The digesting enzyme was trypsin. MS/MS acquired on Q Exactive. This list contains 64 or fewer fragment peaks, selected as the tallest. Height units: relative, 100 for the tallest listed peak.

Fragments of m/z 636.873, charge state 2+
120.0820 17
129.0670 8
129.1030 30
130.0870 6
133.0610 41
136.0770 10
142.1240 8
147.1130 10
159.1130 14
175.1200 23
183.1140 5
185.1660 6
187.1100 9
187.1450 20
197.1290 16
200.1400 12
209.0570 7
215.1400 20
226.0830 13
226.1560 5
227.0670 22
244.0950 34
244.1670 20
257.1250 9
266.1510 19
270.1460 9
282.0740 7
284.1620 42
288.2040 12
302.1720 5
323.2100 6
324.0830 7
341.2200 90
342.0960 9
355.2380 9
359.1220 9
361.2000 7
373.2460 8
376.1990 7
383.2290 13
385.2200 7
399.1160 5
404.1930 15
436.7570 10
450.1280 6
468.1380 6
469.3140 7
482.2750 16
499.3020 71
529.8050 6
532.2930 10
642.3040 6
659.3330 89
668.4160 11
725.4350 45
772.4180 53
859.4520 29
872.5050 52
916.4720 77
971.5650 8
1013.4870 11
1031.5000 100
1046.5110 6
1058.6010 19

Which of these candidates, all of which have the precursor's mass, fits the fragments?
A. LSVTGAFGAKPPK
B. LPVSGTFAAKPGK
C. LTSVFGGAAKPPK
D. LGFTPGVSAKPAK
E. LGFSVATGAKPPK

Choose C, LTSVFGGAAKPPK. Matched b and y ions by option: 6 for A, 2 for B, 13 for C, 1 for D and 4 for E.

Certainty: 0.99
Fragment matches:
341.2200 y3
872.5050 y9
725.4350 y8
284.1620 b3-H2O
129.1030 y1-H2O
187.1450 a2
244.1670 y2
215.1400 b2
1058.6010 y11
120.0820 Imm-F
197.1290 b2-H2O
383.2290 b4-H2O
668.4160 y7
147.1130 y1
436.7570 y9^2+
257.1250 int GGAA
971.5650 y10
469.3140 y4
130.0870 y1-NH3
323.2100 y3-H2O
529.8050 y11^2+
226.1560 y2-H2O
302.1720 b3